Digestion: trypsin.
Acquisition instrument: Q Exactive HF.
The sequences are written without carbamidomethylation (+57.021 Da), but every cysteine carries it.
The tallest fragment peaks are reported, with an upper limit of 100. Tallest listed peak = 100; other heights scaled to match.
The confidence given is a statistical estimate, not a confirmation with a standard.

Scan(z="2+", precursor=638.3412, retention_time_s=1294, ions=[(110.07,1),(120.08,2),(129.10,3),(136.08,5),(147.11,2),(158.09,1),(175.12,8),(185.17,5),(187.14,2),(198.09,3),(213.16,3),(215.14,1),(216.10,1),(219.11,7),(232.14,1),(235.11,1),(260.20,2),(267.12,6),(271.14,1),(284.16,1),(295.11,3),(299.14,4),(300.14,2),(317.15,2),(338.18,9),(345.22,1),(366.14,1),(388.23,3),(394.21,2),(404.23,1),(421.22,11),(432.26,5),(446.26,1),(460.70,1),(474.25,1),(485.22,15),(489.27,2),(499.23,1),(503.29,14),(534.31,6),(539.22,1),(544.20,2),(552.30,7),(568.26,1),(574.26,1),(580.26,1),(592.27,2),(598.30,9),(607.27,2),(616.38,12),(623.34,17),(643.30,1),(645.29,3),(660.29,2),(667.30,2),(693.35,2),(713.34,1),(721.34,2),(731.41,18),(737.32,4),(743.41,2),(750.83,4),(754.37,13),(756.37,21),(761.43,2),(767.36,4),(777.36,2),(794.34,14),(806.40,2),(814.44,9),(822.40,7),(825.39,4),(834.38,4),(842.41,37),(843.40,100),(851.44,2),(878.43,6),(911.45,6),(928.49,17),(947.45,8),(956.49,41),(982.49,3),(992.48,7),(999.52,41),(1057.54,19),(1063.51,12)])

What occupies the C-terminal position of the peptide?
R = arginine.

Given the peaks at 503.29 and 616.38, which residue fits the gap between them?
The residue matching the gap of 113.09 is leucine or isoleucine (L/I), residue mass 113.08.

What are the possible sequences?
LVANM(+15.99)DLASIGR (confidence 0.99)

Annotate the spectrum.
175.12	y1
232.14	y2
345.22	y3
432.26	y4
503.29	y5
616.38	y6
731.41	y7
992.48	y9
1063.51	y10
213.16	b2
158.09	y1-NH3
814.44	y8-CH4SO
928.49	y9-CH4SO
999.52	y10-CH4SO
185.17	a2

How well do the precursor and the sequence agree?
The calculated value is m/z 638.3399, and the resulting error is +2.0 ppm.

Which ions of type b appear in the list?
b2.